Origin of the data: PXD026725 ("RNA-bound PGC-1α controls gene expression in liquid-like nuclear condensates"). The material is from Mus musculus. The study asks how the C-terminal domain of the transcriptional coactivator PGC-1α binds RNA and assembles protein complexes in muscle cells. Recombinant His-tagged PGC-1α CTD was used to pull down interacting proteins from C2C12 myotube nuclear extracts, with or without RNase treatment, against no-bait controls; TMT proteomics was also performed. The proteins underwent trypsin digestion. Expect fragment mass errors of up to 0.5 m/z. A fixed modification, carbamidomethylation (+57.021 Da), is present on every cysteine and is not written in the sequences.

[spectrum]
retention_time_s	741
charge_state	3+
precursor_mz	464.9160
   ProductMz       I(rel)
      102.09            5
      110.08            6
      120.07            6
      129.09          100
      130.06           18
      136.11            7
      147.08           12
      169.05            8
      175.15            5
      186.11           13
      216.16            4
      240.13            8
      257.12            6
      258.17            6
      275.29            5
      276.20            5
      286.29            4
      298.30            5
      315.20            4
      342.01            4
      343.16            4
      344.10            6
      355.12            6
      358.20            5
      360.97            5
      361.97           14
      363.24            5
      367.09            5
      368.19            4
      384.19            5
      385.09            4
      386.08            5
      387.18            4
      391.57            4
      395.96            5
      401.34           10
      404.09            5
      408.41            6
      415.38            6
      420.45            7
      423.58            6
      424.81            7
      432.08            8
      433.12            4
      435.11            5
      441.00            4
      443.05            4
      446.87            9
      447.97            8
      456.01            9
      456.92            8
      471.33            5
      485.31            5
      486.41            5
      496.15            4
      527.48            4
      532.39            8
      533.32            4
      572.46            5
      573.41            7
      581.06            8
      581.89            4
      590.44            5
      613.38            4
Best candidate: QKIMAQM(ox)SALQK - favoured or QKIM(ox)AQMSALQK - outside chance
The doubt is over which residue is modified.
Organism: Mus musculus
Precursor neutral mass: 1391.726 Da
Annotated peaks for the first candidate: 147.08 y1; 275.29 y2; 446.87 y8++; 572.46 b5; 129.09 b2++ or y1-H2O